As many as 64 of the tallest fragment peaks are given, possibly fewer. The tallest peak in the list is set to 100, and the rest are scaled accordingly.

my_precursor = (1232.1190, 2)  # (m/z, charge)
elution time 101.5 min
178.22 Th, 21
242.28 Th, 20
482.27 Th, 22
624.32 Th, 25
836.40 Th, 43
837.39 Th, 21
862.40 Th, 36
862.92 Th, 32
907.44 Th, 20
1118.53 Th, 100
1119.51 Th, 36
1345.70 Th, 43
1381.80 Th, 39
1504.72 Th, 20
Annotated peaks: 624.32 is y5; 836.40 is y7; 907.44 is y8; 1118.53 is y10; 1504.72 is y14; 482.27 is b5; 1345.70 is b13
Top candidate: KQPAGNYSLSSVLPNAPDMAQFK (90%)
Modified residues: none; Error: -1.2 ppm; Backbone bonds with an ion: 6 of 22; Source protein: ADP-ribosylation factor GTPase-activating protein 3 (ARFGAP3, Q9NP61); Protein positions: 467-489; Residues whose order the peaks leave open: K1-G5, N6-L9, S10-L13, P14-N15, P17-D18, M19-K23

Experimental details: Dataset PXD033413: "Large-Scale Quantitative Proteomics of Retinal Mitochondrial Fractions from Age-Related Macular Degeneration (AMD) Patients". Sample organism: Homo sapiens. Sample details: material: retinal pigment epithelium, organelle-enriched fraction; clinical group: early AMD (Minnesota Grading System stage 2). The protease used was trypsin. Acquired on Orbitrap Fusion Lumos.